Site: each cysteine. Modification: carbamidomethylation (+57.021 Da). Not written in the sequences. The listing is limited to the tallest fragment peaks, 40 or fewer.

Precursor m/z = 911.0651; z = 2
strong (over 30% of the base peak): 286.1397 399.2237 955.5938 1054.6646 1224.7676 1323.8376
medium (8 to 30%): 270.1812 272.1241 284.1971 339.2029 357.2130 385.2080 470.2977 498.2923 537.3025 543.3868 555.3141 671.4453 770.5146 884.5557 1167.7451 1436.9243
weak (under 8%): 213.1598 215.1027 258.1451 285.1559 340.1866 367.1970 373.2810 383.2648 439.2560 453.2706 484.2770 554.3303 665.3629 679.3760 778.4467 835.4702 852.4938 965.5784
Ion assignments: {"373.2810": "y3 +LLK", "543.3868": "y5 +GL", "671.4453": "y6 +Q", "770.5146": "y7 +V", "884.5557": "y8 +N", "955.5938": "y9 +A", "1054.6646": "y10 +V", "1167.7451": "y11 +I", "1224.7676": "y12 +G", "1323.8376": "y13 +V", "1436.9243": "y14 +L", "215.1027": "b2 +VD", "272.1241": "b3 +G", "385.2080": "b4 +L", "498.2923": "b5 +L", "367.1970": "b4-H2O", "357.2130": "a4", "470.2977": "a5", "213.1598": "int. LV", "270.1812": "int. LVG", "284.1971": "int. GLL", "285.1559": "int. VAN", "286.1397": "int. DGL", "383.2648": "int. GLLV", "399.2237": "int. DGLL"}
Suggested sequence: VDGLLVGIVANVQGLLLK
Reliability: 0.99
Modifications: none; Error: +1.2 ppm; Bond coverage: 13 of 17

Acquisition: Sample details: organism: Treponema phagedenis; material: cell pellet. The proteins had been digested by trypsin. Acquisition was done on Q Exactive.